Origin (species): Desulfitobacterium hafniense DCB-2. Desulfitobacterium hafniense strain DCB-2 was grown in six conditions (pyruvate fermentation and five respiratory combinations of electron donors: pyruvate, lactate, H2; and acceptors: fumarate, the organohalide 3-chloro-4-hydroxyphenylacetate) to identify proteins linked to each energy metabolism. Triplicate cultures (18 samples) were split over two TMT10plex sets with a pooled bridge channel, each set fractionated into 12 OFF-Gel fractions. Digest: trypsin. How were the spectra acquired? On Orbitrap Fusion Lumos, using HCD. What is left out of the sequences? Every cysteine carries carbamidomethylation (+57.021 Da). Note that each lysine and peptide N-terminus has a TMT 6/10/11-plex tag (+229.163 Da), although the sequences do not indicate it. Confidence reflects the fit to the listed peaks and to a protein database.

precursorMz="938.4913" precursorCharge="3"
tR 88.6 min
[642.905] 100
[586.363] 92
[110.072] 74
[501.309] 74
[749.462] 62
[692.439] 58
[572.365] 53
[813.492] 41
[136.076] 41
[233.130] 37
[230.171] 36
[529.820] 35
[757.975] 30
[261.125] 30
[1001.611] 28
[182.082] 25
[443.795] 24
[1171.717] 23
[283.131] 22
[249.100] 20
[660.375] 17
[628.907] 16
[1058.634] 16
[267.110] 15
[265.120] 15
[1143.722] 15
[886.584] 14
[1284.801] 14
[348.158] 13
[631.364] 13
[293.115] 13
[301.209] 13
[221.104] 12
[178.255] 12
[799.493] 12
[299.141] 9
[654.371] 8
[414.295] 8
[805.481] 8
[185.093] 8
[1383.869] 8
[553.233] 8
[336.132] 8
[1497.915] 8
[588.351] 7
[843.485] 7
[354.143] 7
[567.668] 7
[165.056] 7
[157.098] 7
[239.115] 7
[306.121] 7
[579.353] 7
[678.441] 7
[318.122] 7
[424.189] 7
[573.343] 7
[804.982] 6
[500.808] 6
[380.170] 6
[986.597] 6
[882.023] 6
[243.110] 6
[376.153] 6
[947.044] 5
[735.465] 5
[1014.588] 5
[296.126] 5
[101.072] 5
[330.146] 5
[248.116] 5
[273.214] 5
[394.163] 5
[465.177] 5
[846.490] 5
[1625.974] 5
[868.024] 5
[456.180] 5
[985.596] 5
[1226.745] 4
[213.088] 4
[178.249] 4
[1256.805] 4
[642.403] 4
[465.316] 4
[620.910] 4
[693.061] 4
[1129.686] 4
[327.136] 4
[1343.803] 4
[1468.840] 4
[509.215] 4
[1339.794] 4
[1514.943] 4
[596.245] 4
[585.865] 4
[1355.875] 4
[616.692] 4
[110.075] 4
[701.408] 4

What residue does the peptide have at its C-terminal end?
Residue: tyrosine (Y).

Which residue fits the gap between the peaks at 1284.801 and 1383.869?
Here the gap is 99.068, a match for valine (V) with its residue mass of 99.068.

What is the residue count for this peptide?
20 amino acid residues.

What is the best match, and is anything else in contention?
ALKDDGILVNQHESPYYETY (confidence 0.99)

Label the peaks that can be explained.
182.082 y1 | 283.131 y2 | 301.209 b1 | 414.295 b2 | 886.584 b4 | 443.795 b4++ | 1001.611 b5 | 501.309 b5++ | 1058.634 b6 | 529.820 b6++ | 1171.717 b7 | 586.363 b7++ | 1284.801 b8 | 642.905 b8++ | 1383.869 b9 | 692.439 b9++ | 1497.915 b10 | 749.462 b10++ | 1625.974 b11 | 813.492 b11++ | 882.023 b12++ | 265.120 y2-H2O | 394.163 y3-H2O | 804.982 b11-NH3++ | 273.214 a1 | 1143.722 a7 | 1256.805 a8 | 1355.875 a9 | 157.098 int. SP-CO | 185.093 int. SP | 233.130 int. PY-CO | 239.115 int. HE-CO | 243.110 int. NQ | 249.100 int. HE-H2O | 261.125 int. PY | 267.110 int. HE | 293.115 int. YE | 299.141 int. YY-CO | 327.136 int. YY | 330.146 int. SPY-H2O | 336.132 int. HES-H2O | 348.158 int. SPY | 354.143 int. HES | 380.170 int. NQH | 424.189 int. PYY | 456.180 int. YYE | 509.215 int. NQHE | 553.233 int. PYYE | 701.408 int. LKDD | 101.072 Q immonium | 110.072 H immonium | 136.076 Y immonium | 230.171 intact tag | 805.481 b11-NH3++ 13C

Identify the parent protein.
Polyamine aminopropyltransferase (speE, B8FZG7), residues 178 to 197.

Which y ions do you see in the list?
y1 and y2.

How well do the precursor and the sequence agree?
The calculated m/z equals 938.4848; accordingly, the error equals +6.9 ppm.

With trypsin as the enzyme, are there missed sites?
Yes, 1: after K3.